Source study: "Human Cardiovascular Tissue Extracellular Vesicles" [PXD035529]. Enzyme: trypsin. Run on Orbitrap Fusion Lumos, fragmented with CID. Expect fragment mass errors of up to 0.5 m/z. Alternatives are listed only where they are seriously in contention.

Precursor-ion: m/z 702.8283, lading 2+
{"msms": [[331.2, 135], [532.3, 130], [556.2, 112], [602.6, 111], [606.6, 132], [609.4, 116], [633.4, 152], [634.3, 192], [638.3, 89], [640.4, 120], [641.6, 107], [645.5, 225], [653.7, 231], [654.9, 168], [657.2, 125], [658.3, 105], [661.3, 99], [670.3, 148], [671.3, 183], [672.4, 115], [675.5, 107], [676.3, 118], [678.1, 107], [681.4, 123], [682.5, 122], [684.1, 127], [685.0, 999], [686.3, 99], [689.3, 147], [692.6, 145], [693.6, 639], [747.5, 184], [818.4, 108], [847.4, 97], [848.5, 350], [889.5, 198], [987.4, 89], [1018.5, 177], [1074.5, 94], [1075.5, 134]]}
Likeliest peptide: SLEGEAEAEASSPK (near certain, 99%)
Monoisotopic mass: 1403.6416 Da
Precursor error: +0.3 ppm
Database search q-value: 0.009
Protein: Neuroblast differentiation-associated protein AHNAK (AHNAK, Q09666)
Residues: 5752-5765
Taxon: Homo sapiens
Peptide ends: one end was not made by the enzyme
Order not fixed by the main ion series: S1-E3, A8-A10, S12-K14
Fragment matches: 331.2 [y(3)]; 689.3 [y(7)]; 818.4 [y(8)]; 889.5 [y(9)]; 1018.5 [y(10)]; 1075.5 [y(11)]; 987.4 [b(10)]; 1074.5 [b(11)]; 671.3 [y(7)-H2O]; 693.6 [precursor-H2O 2+]